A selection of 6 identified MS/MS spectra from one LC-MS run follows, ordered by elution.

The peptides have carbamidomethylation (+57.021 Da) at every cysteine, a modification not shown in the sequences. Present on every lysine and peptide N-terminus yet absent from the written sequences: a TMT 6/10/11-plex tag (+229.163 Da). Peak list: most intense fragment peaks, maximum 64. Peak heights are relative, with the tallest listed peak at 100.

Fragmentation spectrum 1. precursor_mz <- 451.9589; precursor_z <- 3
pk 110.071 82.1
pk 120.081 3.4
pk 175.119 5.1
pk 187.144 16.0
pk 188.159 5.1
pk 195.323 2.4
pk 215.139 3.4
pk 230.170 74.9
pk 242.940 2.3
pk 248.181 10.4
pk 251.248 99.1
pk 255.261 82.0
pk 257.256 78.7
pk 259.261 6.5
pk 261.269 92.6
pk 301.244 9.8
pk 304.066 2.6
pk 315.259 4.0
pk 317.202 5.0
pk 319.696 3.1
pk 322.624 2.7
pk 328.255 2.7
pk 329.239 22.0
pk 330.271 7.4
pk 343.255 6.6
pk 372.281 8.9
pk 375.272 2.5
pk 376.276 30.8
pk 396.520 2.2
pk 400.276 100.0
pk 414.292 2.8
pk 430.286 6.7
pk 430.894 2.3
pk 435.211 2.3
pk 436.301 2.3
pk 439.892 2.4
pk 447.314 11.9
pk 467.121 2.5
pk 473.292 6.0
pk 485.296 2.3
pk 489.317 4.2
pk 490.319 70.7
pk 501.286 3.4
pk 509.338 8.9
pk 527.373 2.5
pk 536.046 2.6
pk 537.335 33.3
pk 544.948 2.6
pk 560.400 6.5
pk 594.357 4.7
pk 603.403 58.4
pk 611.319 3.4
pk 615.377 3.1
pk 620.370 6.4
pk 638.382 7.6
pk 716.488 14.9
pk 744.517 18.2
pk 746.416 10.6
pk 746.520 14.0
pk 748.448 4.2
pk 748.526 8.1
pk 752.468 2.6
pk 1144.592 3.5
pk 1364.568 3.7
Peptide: VAHTLLNK
Match confidence: 99%
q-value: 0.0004
Peak assignments: 376.28 [y1], 490.32 [y2], 603.40 [y3], 716.49 [y4], 329.24 [b1], 400.28 [b2], 537.34 [b3], 638.38 [b4], 319.70 [b4²⁺], 473.29 [y2-NH3], 620.37 [b4-H2O], 301.24 [a1], 372.28 [a2], 509.34 [a3], 187.14 [int(TL-CO)], 215.14 [int(TL)], 110.07 [immonium H], 230.17 [tag ion]

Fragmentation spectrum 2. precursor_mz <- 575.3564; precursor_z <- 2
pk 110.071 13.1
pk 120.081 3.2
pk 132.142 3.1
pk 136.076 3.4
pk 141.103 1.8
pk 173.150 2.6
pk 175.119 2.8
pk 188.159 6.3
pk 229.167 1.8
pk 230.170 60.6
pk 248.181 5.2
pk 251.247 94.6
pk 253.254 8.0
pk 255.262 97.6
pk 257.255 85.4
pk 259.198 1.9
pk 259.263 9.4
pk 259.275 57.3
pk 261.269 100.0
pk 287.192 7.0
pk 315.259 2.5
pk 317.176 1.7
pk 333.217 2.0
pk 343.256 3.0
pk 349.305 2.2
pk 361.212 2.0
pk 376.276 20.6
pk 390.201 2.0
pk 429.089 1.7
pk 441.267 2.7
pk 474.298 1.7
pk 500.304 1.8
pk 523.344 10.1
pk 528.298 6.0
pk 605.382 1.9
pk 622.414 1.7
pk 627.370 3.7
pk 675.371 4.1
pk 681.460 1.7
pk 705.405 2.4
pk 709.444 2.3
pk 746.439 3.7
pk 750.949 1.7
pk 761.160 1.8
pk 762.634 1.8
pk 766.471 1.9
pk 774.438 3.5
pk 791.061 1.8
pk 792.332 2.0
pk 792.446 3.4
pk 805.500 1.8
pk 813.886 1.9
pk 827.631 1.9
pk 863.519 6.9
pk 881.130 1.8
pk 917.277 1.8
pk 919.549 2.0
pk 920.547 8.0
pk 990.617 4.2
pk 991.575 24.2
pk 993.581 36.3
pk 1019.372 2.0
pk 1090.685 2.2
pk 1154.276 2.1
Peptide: GPGSVFK
Match confidence: 90%
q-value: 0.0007
Peak assignments: 376.28 [y1], 523.34 [y2], 622.41 [y3], 709.44 [y4], 766.47 [y5], 863.52 [y6], 287.19 [b1], 441.27 [b3], 528.30 [b4], 627.37 [b5], 774.44 [b6], 605.38 [y3-NH3], 259.20 [a1], 500.30 [a4], 746.44 [a6], 120.08 [immonium F], 230.17 [tag ion]

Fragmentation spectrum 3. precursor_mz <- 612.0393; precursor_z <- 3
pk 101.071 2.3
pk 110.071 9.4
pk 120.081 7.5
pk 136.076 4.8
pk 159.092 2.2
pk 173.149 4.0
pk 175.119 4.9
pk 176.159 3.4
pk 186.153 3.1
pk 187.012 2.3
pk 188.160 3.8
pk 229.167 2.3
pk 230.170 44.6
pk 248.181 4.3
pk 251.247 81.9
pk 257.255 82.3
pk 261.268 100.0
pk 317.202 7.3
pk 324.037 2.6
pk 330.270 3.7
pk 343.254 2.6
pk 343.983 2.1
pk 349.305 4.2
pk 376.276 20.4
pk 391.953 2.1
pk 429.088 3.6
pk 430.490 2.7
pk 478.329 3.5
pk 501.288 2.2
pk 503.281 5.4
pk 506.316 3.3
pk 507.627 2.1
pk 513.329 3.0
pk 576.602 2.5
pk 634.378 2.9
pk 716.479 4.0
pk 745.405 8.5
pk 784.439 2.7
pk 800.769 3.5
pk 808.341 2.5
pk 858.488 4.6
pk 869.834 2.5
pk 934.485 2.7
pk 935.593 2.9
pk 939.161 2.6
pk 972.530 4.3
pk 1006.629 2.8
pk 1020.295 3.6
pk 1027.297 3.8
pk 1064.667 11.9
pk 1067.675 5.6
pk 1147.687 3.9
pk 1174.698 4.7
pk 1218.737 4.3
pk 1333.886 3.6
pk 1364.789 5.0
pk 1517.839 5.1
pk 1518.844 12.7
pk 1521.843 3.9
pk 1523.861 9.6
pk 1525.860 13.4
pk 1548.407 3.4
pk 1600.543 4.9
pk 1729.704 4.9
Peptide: SWLELNKEK
Match confidence: 90%
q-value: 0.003
Peak assignments: 376.28 [y1], 1218.74 [y6], 317.20 [b1], 503.28 [b2], 745.41 [b4], 858.49 [b5], 972.53 [b6], 159.09 [immonium W], 230.17 [tag ion]

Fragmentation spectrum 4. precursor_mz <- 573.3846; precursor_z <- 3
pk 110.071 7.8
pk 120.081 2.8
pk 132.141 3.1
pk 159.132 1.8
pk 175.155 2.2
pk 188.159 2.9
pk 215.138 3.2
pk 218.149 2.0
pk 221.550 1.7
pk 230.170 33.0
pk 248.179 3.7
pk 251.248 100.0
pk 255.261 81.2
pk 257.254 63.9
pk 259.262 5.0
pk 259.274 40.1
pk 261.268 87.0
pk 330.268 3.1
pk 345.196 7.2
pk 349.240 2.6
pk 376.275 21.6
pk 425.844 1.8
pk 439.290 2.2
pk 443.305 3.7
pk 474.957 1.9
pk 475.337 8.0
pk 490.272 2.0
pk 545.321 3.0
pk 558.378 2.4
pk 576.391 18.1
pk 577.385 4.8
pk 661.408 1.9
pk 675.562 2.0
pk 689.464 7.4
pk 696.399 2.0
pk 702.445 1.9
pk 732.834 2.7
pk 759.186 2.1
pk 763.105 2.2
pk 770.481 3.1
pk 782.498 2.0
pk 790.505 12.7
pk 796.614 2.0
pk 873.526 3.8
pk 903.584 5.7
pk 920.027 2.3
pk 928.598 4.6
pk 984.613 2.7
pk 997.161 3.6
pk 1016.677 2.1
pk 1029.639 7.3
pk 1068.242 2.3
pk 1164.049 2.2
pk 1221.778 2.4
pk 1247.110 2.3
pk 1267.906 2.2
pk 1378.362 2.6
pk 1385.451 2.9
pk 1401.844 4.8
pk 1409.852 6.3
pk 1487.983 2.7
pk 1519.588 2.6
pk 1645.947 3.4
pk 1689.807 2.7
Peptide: DKILTITVK
Match confidence: 90%
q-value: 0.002
Peak assignments: 376.28 [y1], 475.34 [y2], 576.39 [y3], 689.46 [y4], 790.51 [y5], 903.58 [y6], 1016.68 [y7], 345.20 [b1], 702.45 [b2], 928.60 [b4], 1029.64 [b5], 558.38 [y3-H2O], 443.31 [y6-H2O²⁺]

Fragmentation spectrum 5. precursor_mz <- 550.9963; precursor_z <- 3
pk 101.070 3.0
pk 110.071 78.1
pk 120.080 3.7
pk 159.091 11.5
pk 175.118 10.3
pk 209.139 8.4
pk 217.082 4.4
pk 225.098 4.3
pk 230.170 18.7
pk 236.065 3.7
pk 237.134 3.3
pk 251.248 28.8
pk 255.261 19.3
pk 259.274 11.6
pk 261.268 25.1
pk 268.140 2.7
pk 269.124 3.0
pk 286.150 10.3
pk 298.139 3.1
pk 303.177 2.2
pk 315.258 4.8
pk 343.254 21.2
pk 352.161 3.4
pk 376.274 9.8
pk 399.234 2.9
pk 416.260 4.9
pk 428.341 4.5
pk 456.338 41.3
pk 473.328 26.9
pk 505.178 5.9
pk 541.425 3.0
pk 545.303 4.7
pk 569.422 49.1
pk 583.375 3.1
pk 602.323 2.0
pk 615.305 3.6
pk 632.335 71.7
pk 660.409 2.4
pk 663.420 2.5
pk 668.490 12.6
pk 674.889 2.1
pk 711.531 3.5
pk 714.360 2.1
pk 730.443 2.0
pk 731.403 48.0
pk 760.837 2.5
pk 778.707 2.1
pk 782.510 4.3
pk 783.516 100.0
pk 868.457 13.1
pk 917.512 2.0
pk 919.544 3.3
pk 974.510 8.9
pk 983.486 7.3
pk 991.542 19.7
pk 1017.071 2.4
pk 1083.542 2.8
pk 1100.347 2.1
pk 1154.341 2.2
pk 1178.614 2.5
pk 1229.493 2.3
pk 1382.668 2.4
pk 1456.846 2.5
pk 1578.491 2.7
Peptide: LLLVDHVSEIQR
Match confidence: 99%
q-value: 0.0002
Peak assignments: 175.12 [y1], 303.18 [y2], 416.26 [y3], 545.30 [y4], 632.34 [y5], 731.40 [y6], 868.46 [y7], 983.49 [y8], 343.25 [b1], 456.34 [b2], 569.42 [b3], 668.49 [b4], 783.52 [b5], 286.15 [y2-NH3], 399.23 [y3-NH3], 615.31 [y5-NH3], 1178.61 [y10-NH3], 315.26 [a1], 428.34 [a2], 541.43 [a3], 209.14 [int(HV-CO)], 217.08 [int(SE)], 237.13 [int(HV)], 352.16 [int(VDH)], 101.07 [immonium Q], 110.07 [immonium H], 230.17 [tag ion]

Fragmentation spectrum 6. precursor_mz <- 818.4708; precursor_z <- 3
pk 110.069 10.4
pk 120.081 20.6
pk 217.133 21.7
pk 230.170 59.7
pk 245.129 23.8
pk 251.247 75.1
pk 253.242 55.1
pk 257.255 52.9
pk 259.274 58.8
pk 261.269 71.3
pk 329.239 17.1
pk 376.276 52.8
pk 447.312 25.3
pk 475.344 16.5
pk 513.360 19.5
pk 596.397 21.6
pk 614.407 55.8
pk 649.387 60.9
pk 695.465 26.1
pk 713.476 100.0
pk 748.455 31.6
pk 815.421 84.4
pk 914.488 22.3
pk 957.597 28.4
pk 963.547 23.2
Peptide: VIATVPFIPGHECAGTVVK
Match confidence: 90%
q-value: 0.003
Peak assignments: 376.28 [y1], 475.34 [y2], 963.55 [y7], 329.24 [b1], 513.36 [b3], 614.41 [b4], 713.48 [b5], 957.60 [b7], 596.40 [b4-H2O], 695.47 [b5-H2O], 110.07 [immonium H], 120.08 [immonium F], 230.17 [tag ion]

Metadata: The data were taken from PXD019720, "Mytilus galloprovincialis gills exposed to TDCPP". Taxon: Mytilus galloprovincialis. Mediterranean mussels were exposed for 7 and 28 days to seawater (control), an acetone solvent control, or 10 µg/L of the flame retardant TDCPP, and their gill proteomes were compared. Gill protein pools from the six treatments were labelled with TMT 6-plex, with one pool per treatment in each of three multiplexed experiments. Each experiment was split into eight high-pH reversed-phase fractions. The sample: run type: fraction series; material: gills; mixed conditions: control, solvent control (acetone) and TDCPP 10 µg/L at 7 and 28 days; extract: high pH reversed-phase peptide fraction; fraction: fraction 7. Proteins were proteolysed with trypsin. What were the spectra measured on? LTQ Orbitrap Elite.